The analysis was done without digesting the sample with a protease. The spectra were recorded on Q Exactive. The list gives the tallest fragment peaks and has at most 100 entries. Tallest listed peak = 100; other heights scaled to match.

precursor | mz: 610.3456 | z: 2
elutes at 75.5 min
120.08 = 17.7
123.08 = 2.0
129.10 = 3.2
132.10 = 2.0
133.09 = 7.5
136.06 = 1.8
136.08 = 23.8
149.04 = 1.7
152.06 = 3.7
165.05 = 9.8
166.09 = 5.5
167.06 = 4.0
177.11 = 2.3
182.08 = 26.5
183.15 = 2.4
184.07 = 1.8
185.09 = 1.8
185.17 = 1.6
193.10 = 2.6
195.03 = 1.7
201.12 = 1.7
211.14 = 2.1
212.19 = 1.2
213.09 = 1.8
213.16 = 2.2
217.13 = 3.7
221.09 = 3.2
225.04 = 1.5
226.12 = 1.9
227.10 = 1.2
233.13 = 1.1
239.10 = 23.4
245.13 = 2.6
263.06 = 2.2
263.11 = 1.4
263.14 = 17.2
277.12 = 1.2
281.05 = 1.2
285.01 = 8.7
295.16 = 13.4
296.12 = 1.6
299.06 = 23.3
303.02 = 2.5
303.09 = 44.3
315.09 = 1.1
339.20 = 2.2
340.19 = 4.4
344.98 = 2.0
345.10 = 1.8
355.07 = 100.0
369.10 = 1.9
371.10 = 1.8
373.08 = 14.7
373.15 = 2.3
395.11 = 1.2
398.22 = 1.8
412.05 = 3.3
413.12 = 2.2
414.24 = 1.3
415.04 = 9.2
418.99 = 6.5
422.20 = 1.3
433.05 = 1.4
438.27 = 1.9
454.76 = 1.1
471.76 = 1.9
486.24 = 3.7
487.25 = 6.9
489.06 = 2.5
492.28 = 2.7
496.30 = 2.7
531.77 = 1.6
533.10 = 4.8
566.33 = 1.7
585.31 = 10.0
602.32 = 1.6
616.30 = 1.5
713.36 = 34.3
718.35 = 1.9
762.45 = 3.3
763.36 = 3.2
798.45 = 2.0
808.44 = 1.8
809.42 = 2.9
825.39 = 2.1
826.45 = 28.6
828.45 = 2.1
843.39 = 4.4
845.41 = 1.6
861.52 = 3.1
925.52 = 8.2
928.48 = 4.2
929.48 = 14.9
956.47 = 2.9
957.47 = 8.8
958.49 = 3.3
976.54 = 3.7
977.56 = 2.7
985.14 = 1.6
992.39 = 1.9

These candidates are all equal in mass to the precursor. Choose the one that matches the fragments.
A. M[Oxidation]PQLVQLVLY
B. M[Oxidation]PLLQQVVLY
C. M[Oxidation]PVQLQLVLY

A

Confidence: confident, 99%
Fragment matches: 182.08: y1, 295.16: y2, 373.15: b3, 486.24: b4, 585.31: b5, 713.36: b6, 826.45: b7, 925.52: b8, 762.45: b7-CH4SO, 808.44: b7-H2O, 809.42: b7-NH3, 861.52: b8-CH4SO, 798.45: a7, 339.20: PQL internal, 438.27: PQLV internal, 566.33: PQLVQ internal, 136.08: immonium Y